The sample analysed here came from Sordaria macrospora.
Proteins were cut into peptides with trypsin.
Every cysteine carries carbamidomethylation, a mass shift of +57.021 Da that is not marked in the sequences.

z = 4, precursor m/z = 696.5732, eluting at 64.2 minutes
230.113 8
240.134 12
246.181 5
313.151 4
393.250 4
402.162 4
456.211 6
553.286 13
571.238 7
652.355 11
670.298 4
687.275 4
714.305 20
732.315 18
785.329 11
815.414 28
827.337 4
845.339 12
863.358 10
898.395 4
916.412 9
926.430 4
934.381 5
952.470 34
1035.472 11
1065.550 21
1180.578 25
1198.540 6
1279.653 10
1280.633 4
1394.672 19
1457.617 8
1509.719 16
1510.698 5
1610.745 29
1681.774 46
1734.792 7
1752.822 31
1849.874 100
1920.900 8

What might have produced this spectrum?
SAATQGDTMAPAATDDVDLHYVCFVK
How sure: 99%

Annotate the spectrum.
230.11 is b3, 240.13 is int(APA), 246.18 is y2, 313.15 is b4-18, 393.25 is y3, 402.16 is int(TQGD), 456.21 is int(PAATD), 553.29 is y4, 571.24 is int(PAATDD), 652.36 is y5, 714.31 is b8-18, 732.32 is b8, 815.41 is y6, 845.34 is b9-18, 863.36 is b9, 934.38 is b10, 952.47 is y7, 1065.55 is y8, 1180.58 is y9, 1279.65 is y10, 1394.67 is y11, 1509.72 is y12, 1610.75 is y13, 1681.77 is y14, 1734.79 is y15-18, 1752.82 is y15, 1849.87 is y16, 1920.90 is y17

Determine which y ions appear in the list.
y2, y3, y4, y5, y6, y7, y8, y9, y10, y11, y12, y13, y14, y15, y16 and y17.

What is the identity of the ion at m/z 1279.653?
The ion y10 accounts for m/z 1279.653: the last 10 residues (VDLHYVCFVK), charge 1+.